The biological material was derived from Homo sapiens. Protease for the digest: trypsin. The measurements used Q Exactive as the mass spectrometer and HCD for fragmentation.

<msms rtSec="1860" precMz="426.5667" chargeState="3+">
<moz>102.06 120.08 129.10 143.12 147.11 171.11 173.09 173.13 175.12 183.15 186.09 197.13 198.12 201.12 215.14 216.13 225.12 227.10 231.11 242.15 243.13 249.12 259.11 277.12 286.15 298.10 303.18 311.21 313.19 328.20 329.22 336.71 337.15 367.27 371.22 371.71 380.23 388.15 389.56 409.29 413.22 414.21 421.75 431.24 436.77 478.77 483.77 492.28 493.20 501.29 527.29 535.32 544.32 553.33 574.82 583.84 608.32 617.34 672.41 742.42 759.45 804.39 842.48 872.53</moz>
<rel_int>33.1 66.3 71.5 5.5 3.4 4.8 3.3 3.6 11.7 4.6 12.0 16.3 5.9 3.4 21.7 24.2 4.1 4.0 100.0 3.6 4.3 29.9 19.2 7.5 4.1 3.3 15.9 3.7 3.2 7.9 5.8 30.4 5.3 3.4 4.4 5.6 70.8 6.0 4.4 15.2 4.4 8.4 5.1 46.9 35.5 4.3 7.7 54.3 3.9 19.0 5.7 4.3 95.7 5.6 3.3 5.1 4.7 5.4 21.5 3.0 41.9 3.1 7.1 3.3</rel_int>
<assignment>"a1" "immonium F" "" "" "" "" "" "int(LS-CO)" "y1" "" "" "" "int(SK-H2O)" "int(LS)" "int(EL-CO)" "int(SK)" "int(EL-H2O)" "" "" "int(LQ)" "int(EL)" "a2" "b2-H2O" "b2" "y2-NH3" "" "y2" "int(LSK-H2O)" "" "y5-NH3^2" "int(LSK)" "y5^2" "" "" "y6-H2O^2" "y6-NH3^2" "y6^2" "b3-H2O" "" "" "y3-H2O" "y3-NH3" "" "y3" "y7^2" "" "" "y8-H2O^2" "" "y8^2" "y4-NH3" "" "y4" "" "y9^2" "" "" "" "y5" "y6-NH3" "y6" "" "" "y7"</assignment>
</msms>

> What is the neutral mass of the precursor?
The expression (m/z − 1.00728) × 3 evaluates to 1276.678 Da.

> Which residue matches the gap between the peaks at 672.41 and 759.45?
With a residue mass of 87.03, serine (S) matches the gap of 87.04.

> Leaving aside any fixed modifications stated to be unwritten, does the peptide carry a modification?
None to report.

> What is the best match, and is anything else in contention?
EFELSKLQQR (almost certain, 99%)

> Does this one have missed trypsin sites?
1 (after K6).

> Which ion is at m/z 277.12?
The ion at m/z 277.12 is b2, corresponding to the first 2 residues (EF), charge 1+.

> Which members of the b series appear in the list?
b2.